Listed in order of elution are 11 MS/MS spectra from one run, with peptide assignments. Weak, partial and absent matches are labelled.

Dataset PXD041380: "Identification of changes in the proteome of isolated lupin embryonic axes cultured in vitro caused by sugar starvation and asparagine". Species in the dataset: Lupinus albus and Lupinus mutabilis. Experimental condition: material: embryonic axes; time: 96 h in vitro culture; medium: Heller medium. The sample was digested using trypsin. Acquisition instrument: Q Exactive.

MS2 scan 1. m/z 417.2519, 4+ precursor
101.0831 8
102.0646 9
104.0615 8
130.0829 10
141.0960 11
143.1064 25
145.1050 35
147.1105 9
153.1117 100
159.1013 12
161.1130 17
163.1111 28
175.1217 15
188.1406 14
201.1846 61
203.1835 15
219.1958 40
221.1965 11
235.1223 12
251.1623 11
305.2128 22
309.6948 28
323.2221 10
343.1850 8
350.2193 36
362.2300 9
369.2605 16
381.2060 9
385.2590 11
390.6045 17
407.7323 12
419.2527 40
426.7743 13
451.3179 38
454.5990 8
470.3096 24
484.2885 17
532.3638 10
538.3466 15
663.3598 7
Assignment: (itraq8)-K(itraq8)DDTGRPLR
Match confidence: very likely, 90%
Elemental formula: C57[13C]14H124N22[15N]2O21; Bond coverage: 5 of 8; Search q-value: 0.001; Order not fixed by the main ion series: T4-R6, P7-L8
Annotation:
175.12 y1
305.21 cleaved tag
350.22 y6^2
369.26 b1^2
385.26 y3
407.73 y7^2
426.77 b2^2
484.29 b3^2

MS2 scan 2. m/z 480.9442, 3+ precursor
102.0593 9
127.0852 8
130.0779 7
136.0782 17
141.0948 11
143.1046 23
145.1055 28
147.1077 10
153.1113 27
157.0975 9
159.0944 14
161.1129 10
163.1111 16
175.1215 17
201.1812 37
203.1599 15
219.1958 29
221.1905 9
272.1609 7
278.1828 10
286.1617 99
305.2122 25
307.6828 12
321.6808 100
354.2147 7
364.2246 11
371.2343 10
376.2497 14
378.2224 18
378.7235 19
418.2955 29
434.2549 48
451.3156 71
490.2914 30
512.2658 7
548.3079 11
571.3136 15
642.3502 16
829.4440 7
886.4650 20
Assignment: (itraq8)-IHGSEEIPVR
Match confidence: very likely, 90%
Elemental formula: C56[13C]7H105N18[15N]O19; Bond coverage: 5 of 9; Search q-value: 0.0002; Order not fixed by the main ion series: S4-I7, P8-V9
Annotation:
175.12 y1
278.18 b2^2
305.21 cleaved tag
354.21 y3-NH3
371.23 y3
418.30 b1
512.27 y9^2
829.44 y7
886.47 y8

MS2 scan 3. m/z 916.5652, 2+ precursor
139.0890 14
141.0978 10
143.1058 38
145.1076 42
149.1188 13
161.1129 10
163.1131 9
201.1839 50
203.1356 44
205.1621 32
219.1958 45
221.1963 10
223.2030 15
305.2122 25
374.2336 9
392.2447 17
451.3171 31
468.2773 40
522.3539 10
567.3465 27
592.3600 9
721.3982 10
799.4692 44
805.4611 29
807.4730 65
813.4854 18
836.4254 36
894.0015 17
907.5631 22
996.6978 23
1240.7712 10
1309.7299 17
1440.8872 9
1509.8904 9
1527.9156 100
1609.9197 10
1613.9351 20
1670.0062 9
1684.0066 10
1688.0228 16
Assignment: (itraq8)-MREDLK(itraq8)K(itraq8)
Match confidence: very likely, 90%
Elemental formula: C59[13C]21H142N21[15N]3O21S; Bond coverage: 4 of 6; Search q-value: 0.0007; Order not fixed by the main ion series: M1-R2, L5-K6
Annotation:
305.21 cleaved tag
451.32 y1
592.36 b2
721.40 b3
836.43 b4
907.56 precursor-H2O^2
996.70 y3
1240.77 y5

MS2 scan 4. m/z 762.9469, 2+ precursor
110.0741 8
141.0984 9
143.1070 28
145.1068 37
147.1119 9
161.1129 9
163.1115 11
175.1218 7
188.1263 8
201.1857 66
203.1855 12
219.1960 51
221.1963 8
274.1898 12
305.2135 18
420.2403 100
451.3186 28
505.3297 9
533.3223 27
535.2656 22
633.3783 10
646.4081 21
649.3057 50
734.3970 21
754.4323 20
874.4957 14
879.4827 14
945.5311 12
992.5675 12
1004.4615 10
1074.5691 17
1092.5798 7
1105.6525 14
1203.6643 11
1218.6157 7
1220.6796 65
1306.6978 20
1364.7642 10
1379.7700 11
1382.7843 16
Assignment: (itraq8)-DILNNAEK(itraq8)
Match confidence: near certain, 99%
Elemental formula: C52[13C]14H113N17[15N]2O21; Bond coverage: 6 of 7; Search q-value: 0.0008; Order not fixed by the main ion series: none
Annotation:
305.21 cleaved tag
420.24 b1
451.32 y1
505.33 a2
533.32 b2
646.41 b3
754.43 precursor-NH3^2
874.50 b5
879.48 y5
945.53 b6
992.57 y6
1074.57 b7
1105.65 y7

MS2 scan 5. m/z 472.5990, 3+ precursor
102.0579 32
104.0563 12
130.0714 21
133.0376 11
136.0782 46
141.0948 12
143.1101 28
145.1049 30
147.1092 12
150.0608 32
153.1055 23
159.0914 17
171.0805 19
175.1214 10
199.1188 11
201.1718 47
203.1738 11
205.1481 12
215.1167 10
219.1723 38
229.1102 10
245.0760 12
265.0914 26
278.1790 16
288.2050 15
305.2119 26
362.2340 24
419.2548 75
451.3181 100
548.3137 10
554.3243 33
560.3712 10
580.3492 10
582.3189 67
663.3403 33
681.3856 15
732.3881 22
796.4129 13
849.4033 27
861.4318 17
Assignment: (itraq8)-IHESLDELR
Match confidence: very likely, 90%
Elemental formula: C54[13C]7H102N17[15N]O20; Bond coverage: 4 of 8; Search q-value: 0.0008; Order not fixed by the main ion series: I1-H2, S4-E7
Annotation:
175.12 y1
278.18 b2^2
288.21 y2
305.21 cleaved tag
732.39 y6
861.43 y7

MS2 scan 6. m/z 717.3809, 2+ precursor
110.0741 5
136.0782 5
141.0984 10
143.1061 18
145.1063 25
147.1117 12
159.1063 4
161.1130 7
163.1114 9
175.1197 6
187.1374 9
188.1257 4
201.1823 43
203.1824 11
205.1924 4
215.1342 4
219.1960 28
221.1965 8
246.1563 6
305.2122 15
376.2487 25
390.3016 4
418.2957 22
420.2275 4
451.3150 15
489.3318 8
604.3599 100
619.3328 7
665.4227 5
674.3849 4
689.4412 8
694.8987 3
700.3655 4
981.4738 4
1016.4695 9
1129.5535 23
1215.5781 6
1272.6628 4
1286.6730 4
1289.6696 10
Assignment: (itraq8)-LAEC(mmts)SEK(itraq8)
Match confidence: toss-up, 50%
Not ruled out: (itraq8)-IC(mmts)SEAEK(itraq8) (long shot, 10%)
The fragments do not clearly separate these candidates.
Annotation for the first candidate:
305.21 cleaved tag
390.30 a1
418.30 b1
451.32 y1
489.33 b2
1016.47 y6

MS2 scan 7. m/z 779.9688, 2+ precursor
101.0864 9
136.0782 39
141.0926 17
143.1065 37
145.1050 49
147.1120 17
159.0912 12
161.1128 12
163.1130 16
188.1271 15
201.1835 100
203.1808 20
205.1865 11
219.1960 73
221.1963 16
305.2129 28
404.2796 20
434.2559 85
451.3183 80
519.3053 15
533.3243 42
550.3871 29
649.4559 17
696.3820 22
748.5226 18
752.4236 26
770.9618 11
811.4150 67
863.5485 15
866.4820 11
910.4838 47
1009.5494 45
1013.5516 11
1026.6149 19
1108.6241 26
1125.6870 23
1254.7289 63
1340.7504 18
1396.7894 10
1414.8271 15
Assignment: (itraq8)-EVYDVVVK(itraq8)
Match confidence: near certain, 99%
Elemental formula: C58[13C]14H119N15[15N]2O20; Bond coverage: 7 of 7; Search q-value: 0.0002; From protein: Long-chain-fatty-acid--CoA ligase (LLUT_LOCUS33076, A0AAV1YD82); Position in protein: 83-90; Order not fixed by the main ion series: none
Annotation:
136.08 imm. Y
305.21 cleaved tag
434.26 b1
451.32 y1
533.32 b2
550.39 y2
649.46 y3
696.38 b3
748.52 y4
770.96 precursor-H2O^2
811.42 b4
863.55 y5
910.48 b5
1009.55 b6
1026.61 y6
1108.62 b7
1125.69 y7

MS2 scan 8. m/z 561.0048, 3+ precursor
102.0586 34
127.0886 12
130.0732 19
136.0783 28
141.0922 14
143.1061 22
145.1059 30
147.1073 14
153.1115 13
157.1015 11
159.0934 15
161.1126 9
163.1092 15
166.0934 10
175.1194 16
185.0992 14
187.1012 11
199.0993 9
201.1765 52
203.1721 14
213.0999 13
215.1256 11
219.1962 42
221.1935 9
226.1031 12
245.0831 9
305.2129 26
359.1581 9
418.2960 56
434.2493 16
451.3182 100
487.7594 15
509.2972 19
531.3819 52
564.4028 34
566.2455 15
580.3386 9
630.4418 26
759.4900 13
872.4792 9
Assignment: (itraq8)-LLVENDELK(itraq8)
Match confidence: near certain, 99%
Elemental formula: C61[13C]14H129N17[15N]2O23; Bond coverage: 6 of 8; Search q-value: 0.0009; Order not fixed by the main ion series: N5-E7
Annotation:
305.21 cleaved tag
418.30 b1
451.32 y1
531.38 b2
564.40 y2
630.44 b3
759.49 b4

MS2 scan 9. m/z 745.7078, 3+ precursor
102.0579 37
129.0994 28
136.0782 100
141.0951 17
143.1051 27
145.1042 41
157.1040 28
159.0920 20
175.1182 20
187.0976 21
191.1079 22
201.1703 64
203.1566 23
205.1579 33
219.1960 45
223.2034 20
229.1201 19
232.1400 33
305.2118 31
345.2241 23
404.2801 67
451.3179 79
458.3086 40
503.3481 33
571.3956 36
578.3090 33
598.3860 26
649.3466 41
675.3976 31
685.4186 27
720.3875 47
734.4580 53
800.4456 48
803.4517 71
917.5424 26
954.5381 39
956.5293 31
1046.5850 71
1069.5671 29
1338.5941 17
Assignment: (itraq8)-TGDAATTDEDGYYIILGR
Match confidence: near certain, 99%
Elemental formula: C90[13C]7H151N24[15N]O35; Bond coverage: 12 of 17; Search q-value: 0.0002; From protein: Malonate--CoA ligase (LLUT_LOCUS27068, A0AAV1XYP2); Position in protein: 409-426; Order not fixed by the main ion series: T1-D3, T6-E9
Annotation:
136.08 imm. Y
175.12 y1
232.14 y2
305.21 cleaved tag
345.22 y3
458.31 y4
571.40 y5
578.31 b3
649.35 b4
720.39 b5
734.46 y6
954.54 y8
1069.57 y9
1338.59 b11

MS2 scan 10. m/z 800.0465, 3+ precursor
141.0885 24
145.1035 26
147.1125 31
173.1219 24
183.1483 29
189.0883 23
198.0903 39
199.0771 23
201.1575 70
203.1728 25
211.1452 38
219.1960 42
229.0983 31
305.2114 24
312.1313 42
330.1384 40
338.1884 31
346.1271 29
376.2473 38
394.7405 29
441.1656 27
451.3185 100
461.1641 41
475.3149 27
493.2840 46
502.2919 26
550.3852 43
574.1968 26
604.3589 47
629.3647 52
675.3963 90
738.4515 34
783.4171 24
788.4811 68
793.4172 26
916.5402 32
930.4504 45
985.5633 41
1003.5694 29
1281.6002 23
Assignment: (ac)-ADTEDIQPLVC(mmts)DNGTGMVK(itraq8)
Match confidence: toss-up, 60%
Annotation:
305.21 cleaved tag
441.17 b4-H2O
451.32 y1
550.39 y2
574.20 b5
738.45 y4

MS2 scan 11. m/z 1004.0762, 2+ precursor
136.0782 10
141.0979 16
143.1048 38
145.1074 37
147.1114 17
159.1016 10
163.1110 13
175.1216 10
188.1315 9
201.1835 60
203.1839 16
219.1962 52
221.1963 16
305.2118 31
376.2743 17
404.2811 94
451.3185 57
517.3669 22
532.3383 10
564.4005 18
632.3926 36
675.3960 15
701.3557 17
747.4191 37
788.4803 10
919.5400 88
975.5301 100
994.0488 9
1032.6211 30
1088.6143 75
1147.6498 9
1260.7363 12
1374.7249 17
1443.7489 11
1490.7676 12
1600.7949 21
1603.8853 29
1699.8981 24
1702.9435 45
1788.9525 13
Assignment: (itraq8)-VLDDLDIPEELK(itraq8)
Match confidence: near certain, 99%
Elemental formula: C76[13C]14H151N19[15N]2O29; Bond coverage: 9 of 11; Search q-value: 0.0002; Order not fixed by the main ion series: P8-E10
Annotation:
305.21 cleaved tag
404.28 b1
451.32 y1
517.37 b2
564.40 y2
632.39 b3
747.42 b4
919.54 y5
975.53 b6
1032.62 y6
1088.61 b7
1147.65 y7
1260.74 y8
1443.75 b10
1603.89 y11